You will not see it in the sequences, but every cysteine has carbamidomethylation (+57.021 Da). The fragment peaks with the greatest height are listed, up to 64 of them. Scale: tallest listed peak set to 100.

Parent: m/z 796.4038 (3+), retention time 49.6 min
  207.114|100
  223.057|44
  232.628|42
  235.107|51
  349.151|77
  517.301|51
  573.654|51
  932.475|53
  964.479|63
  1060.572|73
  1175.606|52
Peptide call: YANLDKEQLHDKNETATIAGR - fairly confident, 90%
Chemical formula: C101H163N31O36; Calculated monoisotopic mass: 2386.1877 Da; Error: +0.8 ppm; Bonds covered: 6 of 20; From protein: Lysine--tRNA ligase (lysS, Q04LI2); Observed mass: 2386.190 Da
Ions assigned: 207.114 = a(2); 235.107 = b(2); 349.151 = b(3); 517.301 = y(5); 932.475 = y(9); 1060.572 = y(10); 1175.606 = y(11)

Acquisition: Organisms in this study: Streptococcus pneumoniae TIGR4 and Streptococcus pneumoniae D39. The protein sample was treated with trypsin for digestion. The spectra were recorded on Q Exactive HF.